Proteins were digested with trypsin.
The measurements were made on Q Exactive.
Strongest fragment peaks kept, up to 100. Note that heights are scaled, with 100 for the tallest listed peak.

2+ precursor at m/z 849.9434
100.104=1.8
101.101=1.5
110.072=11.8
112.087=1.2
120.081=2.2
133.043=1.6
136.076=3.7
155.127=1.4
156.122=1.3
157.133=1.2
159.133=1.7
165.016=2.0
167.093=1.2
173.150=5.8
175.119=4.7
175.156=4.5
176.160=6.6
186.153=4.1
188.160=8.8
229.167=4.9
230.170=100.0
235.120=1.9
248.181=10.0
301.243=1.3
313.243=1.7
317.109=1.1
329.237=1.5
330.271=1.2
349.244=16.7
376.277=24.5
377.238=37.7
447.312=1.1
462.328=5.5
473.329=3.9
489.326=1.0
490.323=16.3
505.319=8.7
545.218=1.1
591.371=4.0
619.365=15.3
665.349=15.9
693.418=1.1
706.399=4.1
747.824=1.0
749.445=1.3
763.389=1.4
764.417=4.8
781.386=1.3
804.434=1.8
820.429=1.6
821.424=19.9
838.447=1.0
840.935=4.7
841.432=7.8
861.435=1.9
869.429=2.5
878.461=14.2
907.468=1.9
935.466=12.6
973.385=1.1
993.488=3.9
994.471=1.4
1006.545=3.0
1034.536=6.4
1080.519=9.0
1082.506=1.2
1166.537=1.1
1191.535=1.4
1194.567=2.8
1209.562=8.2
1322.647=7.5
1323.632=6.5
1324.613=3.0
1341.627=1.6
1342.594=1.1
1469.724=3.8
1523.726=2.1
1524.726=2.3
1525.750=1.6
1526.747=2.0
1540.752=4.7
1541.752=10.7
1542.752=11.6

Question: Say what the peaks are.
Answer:
376.277 y1
505.319 y2
665.349 y3
764.417 y4
878.461 y5
993.488 y6
1080.519 y7
1209.562 y8
1322.647 y9
377.238 b1
490.323 b2
619.365 b3
706.399 b4
821.424 b5
935.466 b6
1034.536 b7
1194.567 b8
861.435 y5-NH3
349.244 a1
462.328 a2
591.371 a3
907.468 a6
1006.545 a7
840.935 p-H2O++
841.432 p-NH3++
317.109 internal SDN
120.081 Imm-F
133.043 Imm-C(cam)
230.170 tag ion

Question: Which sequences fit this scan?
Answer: [TMT6plex]-FIESDNVC[Carbamidomethyl]EK[TMT6plex]
P(correct): 99%
Other candidates: none

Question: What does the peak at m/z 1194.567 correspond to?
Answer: m/z 1194.567 corresponds to b8, i.e. the first 8 residues (FIESDNVC), charge 1+.

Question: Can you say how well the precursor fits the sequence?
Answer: The calculated value is m/z 849.9423, and the resulting error is +1.3 ppm.

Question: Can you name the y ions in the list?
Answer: y1, y2, y3, y4, y5, y6, y7, y8 and y9.

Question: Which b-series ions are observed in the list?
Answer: b1, b2, b3, b4, b5, b6, b7 and b8.